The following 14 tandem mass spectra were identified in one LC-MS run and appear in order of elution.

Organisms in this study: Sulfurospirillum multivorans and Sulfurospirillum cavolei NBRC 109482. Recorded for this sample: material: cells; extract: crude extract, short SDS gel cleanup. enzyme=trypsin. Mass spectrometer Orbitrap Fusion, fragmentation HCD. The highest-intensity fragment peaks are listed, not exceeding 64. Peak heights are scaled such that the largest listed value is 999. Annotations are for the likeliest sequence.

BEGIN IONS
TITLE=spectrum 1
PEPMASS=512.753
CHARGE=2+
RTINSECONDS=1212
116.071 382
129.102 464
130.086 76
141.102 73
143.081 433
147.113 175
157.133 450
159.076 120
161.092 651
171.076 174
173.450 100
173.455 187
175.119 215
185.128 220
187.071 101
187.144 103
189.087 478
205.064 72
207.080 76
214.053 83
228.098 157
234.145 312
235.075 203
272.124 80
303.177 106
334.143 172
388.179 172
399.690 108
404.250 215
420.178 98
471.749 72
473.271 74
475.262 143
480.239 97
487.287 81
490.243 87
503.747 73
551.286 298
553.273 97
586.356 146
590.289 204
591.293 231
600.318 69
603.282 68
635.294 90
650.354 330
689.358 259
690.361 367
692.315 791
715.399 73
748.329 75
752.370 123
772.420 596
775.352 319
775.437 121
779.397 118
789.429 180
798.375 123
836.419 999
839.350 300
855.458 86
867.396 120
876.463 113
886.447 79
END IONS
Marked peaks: 147.113 (y1), 234.145 (y2), 404.250 (y4), 551.286 (y5), 650.354 (y6), 779.397 (y7), 836.419 (y8), 189.087 (b2), 129.102 (y1-H2O), 130.086 (y1-NH3), 487.287 (y5-CH4SO), 586.356 (y6-CH4SO), 715.399 (y7-CH4SO), 772.420 (y8-CH4SO), 171.076 (b2-H2O), 228.098 (b3-H2O), 161.092 (a2), 503.747 (p-H2O²⁺)
Candidate peptides:
#1 STGEVM(ox)GISK | 99%

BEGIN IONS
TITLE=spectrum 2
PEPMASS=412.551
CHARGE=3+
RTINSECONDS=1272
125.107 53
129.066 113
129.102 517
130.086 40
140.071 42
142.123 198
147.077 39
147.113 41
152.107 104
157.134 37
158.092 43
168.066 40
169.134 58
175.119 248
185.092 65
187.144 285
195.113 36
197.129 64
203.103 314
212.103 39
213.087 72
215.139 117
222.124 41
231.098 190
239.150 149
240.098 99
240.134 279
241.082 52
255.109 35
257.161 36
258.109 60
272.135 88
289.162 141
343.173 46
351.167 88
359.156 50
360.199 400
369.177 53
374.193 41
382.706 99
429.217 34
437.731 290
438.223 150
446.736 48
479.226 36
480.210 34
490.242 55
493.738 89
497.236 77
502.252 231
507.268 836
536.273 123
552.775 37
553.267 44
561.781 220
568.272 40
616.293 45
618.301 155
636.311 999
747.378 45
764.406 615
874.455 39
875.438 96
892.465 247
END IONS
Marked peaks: 175.119 (y1), 289.162 (y2), 360.199 (y3), 507.268 (y4), 636.311 (y5), 764.406 (y6), 382.706 (y6²⁺), 892.465 (y7), 446.736 (y7²⁺), 561.781 (y9²⁺), 215.139 (b2), 158.092 (y1-NH3), 272.135 (y2-NH3), 343.173 (y3-NH3), 490.242 (y4-NH3), 618.301 (y5-H2O), 747.378 (y6-NH3), 374.193 (y6-NH3²⁺), 874.455 (y7-H2O), 875.438 (y7-NH3), 437.731 (y7-H2O²⁺), 438.223 (y7-NH3²⁺), 502.252 (y8-H2O²⁺), 552.775 (y9-H2O²⁺), 553.267 (y9-NH3²⁺), 197.129 (b2-H2O), 187.144 (a2), 203.103 (internal TE-CO), 213.087 (internal TE-H2O), 231.098 (internal TE), 240.098 (internal EQ-H2O), 257.161 (internal QK), 258.109 (internal EQ), 359.156 (internal TEQ)
Candidate peptides:
#1 LTEQKEFANR | 99%

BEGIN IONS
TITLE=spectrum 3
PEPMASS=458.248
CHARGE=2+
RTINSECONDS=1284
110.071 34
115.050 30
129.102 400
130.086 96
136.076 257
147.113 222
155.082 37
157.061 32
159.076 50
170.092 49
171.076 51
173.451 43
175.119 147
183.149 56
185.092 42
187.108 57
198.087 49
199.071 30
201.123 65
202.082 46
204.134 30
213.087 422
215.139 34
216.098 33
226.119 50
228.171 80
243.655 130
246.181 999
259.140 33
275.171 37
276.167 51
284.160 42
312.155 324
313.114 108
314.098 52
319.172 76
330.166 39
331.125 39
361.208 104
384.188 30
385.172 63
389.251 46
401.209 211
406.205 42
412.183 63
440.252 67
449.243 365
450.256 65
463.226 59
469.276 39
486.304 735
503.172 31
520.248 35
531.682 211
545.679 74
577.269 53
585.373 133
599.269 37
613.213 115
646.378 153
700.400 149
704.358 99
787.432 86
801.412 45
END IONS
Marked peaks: 175.119 (y1), 276.167 (y2), 389.251 (y3), 486.304 (y4), 243.655 (y4²⁺), 585.373 (y5), 700.400 (y6), 787.432 (y7), 216.098 (b2), 331.125 (b3), 259.140 (y2-NH3), 469.276 (y4-NH3), 198.087 (b2-H2O), 199.071 (b2-NH3), 313.114 (b3-H2O), 314.098 (b3-NH3), 412.183 (b4-H2O), 449.243 (p-H2O²⁺), 312.155 (internal DVP)
Candidate peptides:
#1 QSDVPITR | 99%

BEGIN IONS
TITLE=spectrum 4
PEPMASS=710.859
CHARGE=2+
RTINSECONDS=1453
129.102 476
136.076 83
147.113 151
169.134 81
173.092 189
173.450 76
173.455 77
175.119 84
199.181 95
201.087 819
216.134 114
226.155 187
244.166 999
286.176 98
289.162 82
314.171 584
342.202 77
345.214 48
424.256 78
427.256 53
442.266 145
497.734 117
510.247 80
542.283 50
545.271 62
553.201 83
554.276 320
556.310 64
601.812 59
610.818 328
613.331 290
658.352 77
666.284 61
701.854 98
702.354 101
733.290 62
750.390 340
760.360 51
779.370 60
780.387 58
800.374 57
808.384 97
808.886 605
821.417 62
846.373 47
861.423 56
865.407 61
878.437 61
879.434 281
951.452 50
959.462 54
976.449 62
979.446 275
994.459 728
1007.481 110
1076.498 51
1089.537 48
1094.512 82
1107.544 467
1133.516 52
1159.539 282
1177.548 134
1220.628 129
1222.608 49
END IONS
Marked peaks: 147.113 (y1), 244.166 (y2), 345.214 (y3), 442.266 (y4), 556.310 (y5), 613.331 (y6), 750.390 (y7), 879.434 (y8), 994.459 (y9), 497.734 (y9²⁺), 1107.544 (y10), 554.276 (y10²⁺), 1220.628 (y11), 610.818 (y11²⁺), 201.087 (b2), 314.171 (b3), 427.256 (b4), 542.283 (b5), 808.384 (b7), 865.407 (b8), 979.446 (b9), 1076.498 (b10), 1177.548 (b11), 129.102 (y1-H2O), 226.155 (y2-H2O), 424.256 (y4-H2O), 861.423 (y8-H2O), 976.449 (y9-H2O), 1089.537 (y10-H2O), 545.271 (y10-H2O²⁺), 601.812 (y11-H2O²⁺), 1159.539 (b11-H2O), 173.092 (a2), 286.176 (a3), 780.387 (a7), 951.452 (a9), 701.854 (p-H2O²⁺), 342.202 (internal IID), 702.354 (p-H2O²⁺ M+1)
Candidate peptides:
#1 AEIIDEHGNPTPK | 99%

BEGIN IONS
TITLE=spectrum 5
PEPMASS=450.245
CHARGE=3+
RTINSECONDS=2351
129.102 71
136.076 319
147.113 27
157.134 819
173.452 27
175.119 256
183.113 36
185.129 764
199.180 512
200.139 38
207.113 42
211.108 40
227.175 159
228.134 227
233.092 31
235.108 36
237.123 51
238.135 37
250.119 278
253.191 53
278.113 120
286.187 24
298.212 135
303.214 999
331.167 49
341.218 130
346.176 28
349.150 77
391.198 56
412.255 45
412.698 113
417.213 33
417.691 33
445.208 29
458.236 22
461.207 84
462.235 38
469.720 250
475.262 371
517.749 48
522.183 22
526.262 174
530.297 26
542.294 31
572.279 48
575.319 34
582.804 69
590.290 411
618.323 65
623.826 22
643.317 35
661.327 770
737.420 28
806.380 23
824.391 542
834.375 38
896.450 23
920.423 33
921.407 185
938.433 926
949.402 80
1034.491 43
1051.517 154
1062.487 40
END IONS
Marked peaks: 175.119 (y1), 303.214 (y2), 475.262 (y4), 238.135 (y4²⁺), 590.290 (y5), 661.327 (y6), 331.167 (y6²⁺), 824.391 (y7), 412.698 (y7²⁺), 938.433 (y8), 469.720 (y8²⁺), 1051.517 (y9), 526.262 (y9²⁺), 582.804 (y10²⁺), 618.323 (y11²⁺), 185.129 (b2), 298.212 (b3), 286.187 (y2-NH3), 458.236 (y4-NH3), 572.279 (y5-H2O), 643.317 (y6-H2O), 806.380 (y7-H2O), 920.423 (y8-H2O), 921.407 (y8-NH3), 461.207 (y8-NH3²⁺), 1034.491 (y9-NH3), 517.749 (y9-NH3²⁺), 157.134 (a2), 199.180 (internal LI-CO), 200.139 (internal IN-CO), 207.113 (internal YA-CO), 227.175 (internal LI), 228.134 (internal IN), 235.108 (internal YA), 250.119 (internal NY-CO), 278.113 (internal NY), 341.218 (internal LIN), 349.150 (internal NYA), 391.198 (internal INY), 412.255 (internal ALIN), 462.235 (internal INYA), 136.076 (imm. Y)
Candidate peptides:
#1 IALINYADGDKR | 99%

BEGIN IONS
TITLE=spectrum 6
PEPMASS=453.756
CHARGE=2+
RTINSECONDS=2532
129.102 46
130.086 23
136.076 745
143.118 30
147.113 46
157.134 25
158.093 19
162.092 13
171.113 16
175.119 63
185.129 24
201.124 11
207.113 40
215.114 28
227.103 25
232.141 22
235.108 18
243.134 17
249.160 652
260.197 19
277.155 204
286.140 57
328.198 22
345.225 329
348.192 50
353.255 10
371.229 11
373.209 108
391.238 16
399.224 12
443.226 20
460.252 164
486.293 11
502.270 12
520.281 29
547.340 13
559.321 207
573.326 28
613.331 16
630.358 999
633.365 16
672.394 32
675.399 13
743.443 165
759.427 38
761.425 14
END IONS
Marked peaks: 175.119 (y1), 232.141 (y2), 345.225 (y3), 460.252 (y4), 559.321 (y5), 630.358 (y6), 743.443 (y7), 277.155 (b2), 348.192 (b3), 158.093 (y1-NH3), 215.114 (y2-NH3), 328.198 (y3-NH3), 443.226 (y4-NH3), 613.331 (y6-NH3), 249.160 (a2), 143.118 (internal AV-CO), 157.134 (internal LA-CO), 171.113 (internal AV), 185.129 (internal LA), 286.140 (internal AVD), 399.224 (internal LAVD), 136.076 (imm. Y)
Candidate peptides:
#1 YLAVDLGR | 99%
Likely also present: FSVSLPEK, 2+, precursor 453.75. Ions: 147.113 (y1), 235.108 (b2), 373.209 (y3), 486.293 (y4), 573.326 (y5), 672.394 (y6), 759.427 (y7)

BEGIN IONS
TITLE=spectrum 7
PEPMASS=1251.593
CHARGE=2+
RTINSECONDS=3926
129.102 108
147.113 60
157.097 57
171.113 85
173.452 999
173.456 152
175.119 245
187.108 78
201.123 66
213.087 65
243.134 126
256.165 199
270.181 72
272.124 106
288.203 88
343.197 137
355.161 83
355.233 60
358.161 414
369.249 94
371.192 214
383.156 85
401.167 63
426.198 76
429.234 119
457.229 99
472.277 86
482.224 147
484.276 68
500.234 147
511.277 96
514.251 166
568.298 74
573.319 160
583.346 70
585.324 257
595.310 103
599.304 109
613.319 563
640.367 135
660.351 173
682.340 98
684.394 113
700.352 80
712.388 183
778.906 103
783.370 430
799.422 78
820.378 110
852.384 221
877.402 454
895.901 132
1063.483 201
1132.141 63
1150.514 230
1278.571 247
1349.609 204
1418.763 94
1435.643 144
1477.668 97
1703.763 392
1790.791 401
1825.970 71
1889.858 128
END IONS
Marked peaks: 175.119 (y1), 288.203 (y2), 573.319 (y5), 660.351 (y6), 820.378 (y7), 877.402 (y8), 1063.483 (y9), 1150.514 (y10), 1278.571 (y11), 1349.609 (y12), 1477.668 (y13), 1703.763 (y15), 852.384 (y15²⁺), 1790.791 (y16), 895.901 (y16²⁺), 1889.858 (y17), 243.134 (b2), 358.161 (b3), 457.229 (b4), 514.251 (b5), 613.319 (b6), 712.388 (b7), 799.422 (b8), 595.310 (b6-H2O), 429.234 (a4), 585.324 (a6), 684.394 (a7), 129.102 (internal VG-CO), 157.097 (internal VG), 187.108 (internal VS), 256.165 (internal VGV), 272.124 (internal DVG), 343.197 (internal GVVS), 355.161 (internal PEQ), 355.233 (internal VGVV), 371.192 (internal DVGV), 401.167 (internal EDVG), 426.198 (internal PEQA)
Candidate peptides:
#1 LEDVGVVSPEQAQSWGC(cam)SGPMLR | 99%

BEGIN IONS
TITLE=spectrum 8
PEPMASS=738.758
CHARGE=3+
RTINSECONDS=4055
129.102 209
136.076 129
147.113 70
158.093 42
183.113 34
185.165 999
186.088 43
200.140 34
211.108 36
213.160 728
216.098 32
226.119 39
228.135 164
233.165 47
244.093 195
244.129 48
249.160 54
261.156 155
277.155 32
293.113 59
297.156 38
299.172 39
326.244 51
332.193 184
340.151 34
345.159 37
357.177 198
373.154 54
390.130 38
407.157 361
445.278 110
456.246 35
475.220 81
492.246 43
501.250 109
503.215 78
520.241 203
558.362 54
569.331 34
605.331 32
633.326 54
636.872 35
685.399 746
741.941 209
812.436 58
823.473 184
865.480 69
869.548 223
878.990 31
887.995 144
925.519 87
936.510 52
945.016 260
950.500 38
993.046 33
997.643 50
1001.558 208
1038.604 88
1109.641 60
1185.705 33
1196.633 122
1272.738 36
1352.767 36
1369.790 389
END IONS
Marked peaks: 147.113 (y1), 261.156 (y2), 332.193 (y3), 445.278 (y4), 558.362 (y5), 869.548 (y8), 997.643 (y9), 1185.705 (y11), 1272.738 (y12), 636.872 (y12²⁺), 1369.790 (y13), 685.399 (y13²⁺), 741.941 (y14²⁺), 823.473 (y15²⁺), 887.995 (y16²⁺), 945.016 (y17²⁺), 1001.558 (y18²⁺), 213.160 (b2), 326.244 (b3), 569.331 (b5), 129.102 (y1-H2O), 244.129 (y2-NH3), 1352.767 (y13-NH3), 878.990 (y16-H2O²⁺), 936.510 (y17-NH3²⁺), 993.046 (y18-NH3²⁺), 185.165 (a2), 158.093 (internal AN-CO), 186.088 (internal AN), 200.140 (internal IN-CO), 216.098 (internal NE-CO), 228.135 (internal IN), 244.093 (internal NE), 249.160 (internal YL-CO), 277.155 (internal YL), 293.113 (internal EY), 299.172 (internal IAN), 357.177 (internal INE), 373.154 (internal PSGM), 407.157 (internal NEY), 456.246 (internal VINE), 501.250 (internal PSGMK), 520.241 (internal INEY), 136.076 (imm. Y)
Candidate peptides:
#1 LVINEYLPSGMKPTIIIANK | 99%

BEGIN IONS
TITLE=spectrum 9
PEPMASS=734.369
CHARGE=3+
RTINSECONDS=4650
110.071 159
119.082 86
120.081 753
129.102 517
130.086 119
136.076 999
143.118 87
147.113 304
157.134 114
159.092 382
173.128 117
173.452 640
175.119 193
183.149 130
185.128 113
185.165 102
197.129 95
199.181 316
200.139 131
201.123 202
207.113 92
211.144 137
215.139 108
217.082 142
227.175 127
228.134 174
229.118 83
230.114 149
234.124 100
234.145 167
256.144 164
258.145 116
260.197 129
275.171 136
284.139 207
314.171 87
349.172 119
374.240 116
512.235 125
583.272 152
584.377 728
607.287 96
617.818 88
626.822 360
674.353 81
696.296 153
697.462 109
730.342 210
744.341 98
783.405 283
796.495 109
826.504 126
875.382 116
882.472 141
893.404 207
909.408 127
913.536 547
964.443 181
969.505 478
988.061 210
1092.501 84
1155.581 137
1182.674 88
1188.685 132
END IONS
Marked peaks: 147.113 (y1), 275.171 (y2), 374.240 (y3), 584.377 (y5), 697.462 (y6), 826.504 (y7), 913.536 (y8), 129.102 (y1-H2O), 130.086 (y1-NH3), 258.145 (y2-NH3), 159.092 (imm. W)
Candidate peptides:
#1 AAWDSVDAMNNLSEIPLVQK | 90%

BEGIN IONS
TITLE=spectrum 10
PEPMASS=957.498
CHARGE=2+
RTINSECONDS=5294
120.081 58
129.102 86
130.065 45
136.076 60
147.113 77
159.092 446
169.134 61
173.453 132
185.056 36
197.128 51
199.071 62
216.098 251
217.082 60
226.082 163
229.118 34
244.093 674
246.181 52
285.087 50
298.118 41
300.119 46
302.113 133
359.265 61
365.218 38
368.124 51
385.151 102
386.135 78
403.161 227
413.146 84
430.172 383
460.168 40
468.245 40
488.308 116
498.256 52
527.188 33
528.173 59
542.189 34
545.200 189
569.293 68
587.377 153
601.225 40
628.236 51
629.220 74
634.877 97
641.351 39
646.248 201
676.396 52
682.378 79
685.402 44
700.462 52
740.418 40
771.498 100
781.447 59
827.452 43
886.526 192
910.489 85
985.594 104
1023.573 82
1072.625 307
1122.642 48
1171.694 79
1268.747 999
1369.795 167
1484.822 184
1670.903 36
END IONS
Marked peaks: 147.113 (y1), 246.181 (y2), 359.265 (y3), 488.308 (y4), 587.377 (y5), 700.462 (y6), 771.498 (y7), 886.526 (y8), 985.594 (y9), 1072.625 (y10), 1171.694 (y11), 1268.747 (y12), 634.877 (y12²⁺), 1369.795 (y13), 685.402 (y13²⁺), 1484.822 (y14), 1670.903 (y15), 244.093 (b2), 430.172 (b3), 545.200 (b4), 646.248 (b5), 129.102 (y1-H2O), 676.396 (y13-H2O²⁺), 226.082 (b2-H2O), 413.146 (b3-NH3), 527.188 (b4-H2O), 528.173 (b4-NH3), 628.236 (b5-H2O), 629.220 (b5-NH3), 216.098 (a2), 169.134 (internal PV-CO), 197.128 (internal PV), 199.071 (internal DT-H2O), 217.082 (internal DT), 229.118 (internal VE), 302.113 (internal WD), 385.151 (internal WDT-H2O), 403.161 (internal WDT), 498.256 (internal PVSVD), 569.293 (internal PVSVDA), 159.092 (imm. W)
Candidate peptides:
#1 NEWDTPVSVDAIVELVK | 99%

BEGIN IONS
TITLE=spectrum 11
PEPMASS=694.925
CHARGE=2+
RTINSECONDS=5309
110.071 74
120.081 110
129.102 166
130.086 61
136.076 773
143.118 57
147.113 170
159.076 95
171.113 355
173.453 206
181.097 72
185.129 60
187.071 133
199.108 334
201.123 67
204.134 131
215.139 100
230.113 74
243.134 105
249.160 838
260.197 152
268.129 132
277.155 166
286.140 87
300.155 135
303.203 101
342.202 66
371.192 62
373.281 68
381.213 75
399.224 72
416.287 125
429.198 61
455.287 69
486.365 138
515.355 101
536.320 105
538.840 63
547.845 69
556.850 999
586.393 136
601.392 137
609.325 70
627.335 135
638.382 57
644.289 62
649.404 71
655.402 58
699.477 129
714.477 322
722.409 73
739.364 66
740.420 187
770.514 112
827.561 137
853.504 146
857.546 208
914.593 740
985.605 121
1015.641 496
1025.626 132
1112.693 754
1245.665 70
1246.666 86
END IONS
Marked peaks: 147.113 (y1), 260.197 (y2), 373.281 (y3), 486.365 (y4), 601.392 (y5), 714.477 (y6), 827.561 (y7), 914.593 (y8), 1015.641 (y9), 1112.693 (y10), 556.850 (y10²⁺), 638.382 (y11²⁺), 277.155 (b2), 129.102 (y1-H2O), 130.086 (y1-NH3), 547.845 (y10-H2O²⁺), 249.160 (a2), 171.113 (internal PT-CO), 181.097 (internal PT-H2O), 199.108 (internal PT), 201.123 (internal SI), 268.129 (internal PTS-H2O), 286.140 (internal PTS), 342.202 (internal ILD), 399.224 (internal PTSI), 455.287 (internal ILDL), 627.335 (internal PTSILD), 136.076 (imm. Y)
Candidate peptides:
#1 LYPTSILDLIIK | 99%

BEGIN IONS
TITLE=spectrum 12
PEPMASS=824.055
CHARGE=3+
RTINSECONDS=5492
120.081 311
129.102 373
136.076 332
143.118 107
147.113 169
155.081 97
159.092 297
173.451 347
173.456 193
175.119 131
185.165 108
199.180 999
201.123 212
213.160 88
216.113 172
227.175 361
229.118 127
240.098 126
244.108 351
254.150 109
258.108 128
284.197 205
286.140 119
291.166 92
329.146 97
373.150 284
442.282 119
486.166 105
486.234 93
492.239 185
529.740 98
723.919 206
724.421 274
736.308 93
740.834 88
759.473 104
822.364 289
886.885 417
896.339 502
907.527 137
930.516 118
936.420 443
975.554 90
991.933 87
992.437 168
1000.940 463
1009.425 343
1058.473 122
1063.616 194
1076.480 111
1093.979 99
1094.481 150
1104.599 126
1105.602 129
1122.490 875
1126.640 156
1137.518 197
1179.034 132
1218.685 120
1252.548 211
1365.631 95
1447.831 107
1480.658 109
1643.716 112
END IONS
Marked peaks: 175.119 (y1), 492.239 (y3), 736.308 (y5), 896.339 (y6), 1009.425 (y7), 1137.518 (y8), 1252.548 (y9), 1365.631 (y10), 1480.658 (y11), 740.834 (y11²⁺), 1643.716 (y12), 822.364 (y12²⁺), 886.885 (y13²⁺), 936.420 (y14²⁺), 1000.940 (y15²⁺), 1093.979 (y16²⁺), 1122.490 (y17²⁺), 1179.034 (y18²⁺), 227.175 (b2), 284.197 (b3), 991.933 (y15-H2O²⁺), 199.180 (a2), 201.123 (internal EV-CO), 216.113 (internal GW-CO), 229.118 (internal EV), 244.108 (internal GW), 373.150 (internal GWE), 486.234 (internal LGWE), 136.076 (imm. Y), 159.092 (imm. W), 992.437 (y15-H2O²⁺ M+1), 1094.481 (y16²⁺ M+1)
Candidate peptides:
#1 LLGWEVEYDLDKIC(cam)EDMWR | 99%

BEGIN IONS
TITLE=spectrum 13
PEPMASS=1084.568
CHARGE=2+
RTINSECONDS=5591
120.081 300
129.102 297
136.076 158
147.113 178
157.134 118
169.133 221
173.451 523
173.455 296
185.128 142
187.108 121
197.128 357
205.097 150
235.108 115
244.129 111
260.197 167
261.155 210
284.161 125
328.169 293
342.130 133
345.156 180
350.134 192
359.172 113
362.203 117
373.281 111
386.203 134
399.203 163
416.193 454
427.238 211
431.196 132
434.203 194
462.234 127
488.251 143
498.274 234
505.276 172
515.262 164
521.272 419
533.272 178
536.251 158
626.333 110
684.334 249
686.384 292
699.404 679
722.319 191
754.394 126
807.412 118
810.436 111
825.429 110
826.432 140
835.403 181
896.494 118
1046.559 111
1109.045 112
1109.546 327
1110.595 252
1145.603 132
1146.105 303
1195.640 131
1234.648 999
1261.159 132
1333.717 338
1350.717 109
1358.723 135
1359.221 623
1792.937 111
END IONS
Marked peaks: 147.113 (y1), 261.155 (y2), 699.404 (y6), 1234.648 (y10), 1333.717 (y11), 185.128 (b2), 431.196 (b4), 722.319 (b7), 835.403 (b8), 1792.937 (b16), 129.102 (y1-H2O), 244.129 (y2-NH3), 810.436 (y7-NH3), 157.134 (a2), 807.412 (a8), 350.134 (internal DFS), 536.251 (internal PYFQ), 120.081 (imm. F), 136.076 (imm. Y)
Candidate peptides:
#1 AIMDFSGIVPYFQPIIDNK | 90%
Likely also present: FGVSAAPVMVAGAGAAVAAEAVEEKTEFDVILK, 3+, precursor 1083.24. Ions: 205.097 (b2), 260.197 (y2), 373.281 (y3), 462.234 (b5), 533.272 (b6), 1350.717 (y11)

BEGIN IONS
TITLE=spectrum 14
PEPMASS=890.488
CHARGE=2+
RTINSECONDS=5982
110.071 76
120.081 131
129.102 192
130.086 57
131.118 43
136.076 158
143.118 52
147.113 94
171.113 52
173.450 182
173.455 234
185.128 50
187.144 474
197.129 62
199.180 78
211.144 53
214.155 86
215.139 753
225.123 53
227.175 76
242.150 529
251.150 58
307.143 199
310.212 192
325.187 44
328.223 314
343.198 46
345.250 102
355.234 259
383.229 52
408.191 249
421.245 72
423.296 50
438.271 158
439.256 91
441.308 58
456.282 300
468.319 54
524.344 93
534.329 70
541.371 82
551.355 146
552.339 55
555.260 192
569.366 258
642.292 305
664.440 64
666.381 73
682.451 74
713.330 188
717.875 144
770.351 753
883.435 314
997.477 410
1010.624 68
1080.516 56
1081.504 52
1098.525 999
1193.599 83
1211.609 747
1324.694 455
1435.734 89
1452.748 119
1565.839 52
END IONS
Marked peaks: 147.113 (y1), 307.143 (y2), 408.191 (y3), 555.260 (y4), 642.292 (y5), 713.330 (y6), 770.351 (y7), 883.435 (y8), 997.477 (y9), 1098.525 (y10), 1211.609 (y11), 1324.694 (y12), 1452.748 (y13), 1565.839 (y14), 215.139 (b2), 328.223 (b3), 456.282 (b4), 569.366 (b5), 682.451 (b6), 1010.624 (b9), 129.102 (y1-H2O), 130.086 (y1-NH3), 1080.516 (y10-H2O), 1081.504 (y10-NH3), 1193.599 (y11-H2O), 1435.734 (y13-NH3), 717.875 (y13-H2O²⁺), 197.129 (b2-H2O), 310.212 (b3-H2O), 438.271 (b4-H2O), 439.256 (b4-NH3), 551.355 (b5-H2O), 552.339 (b5-NH3), 664.440 (b6-H2O), 187.144 (a2), 541.371 (a5), 143.118 (internal LG-CO), 171.113 (internal LG), 199.180 (internal LL-CO), 214.155 (internal LQ-CO), 227.175 (internal LL), 242.150 (internal LQ), 355.234 (internal LLQ), 468.319 (internal LLQL), 120.081 (imm. F)
Candidate peptides:
#1 TLLQLLTNLGASFTC(cam)K | 99%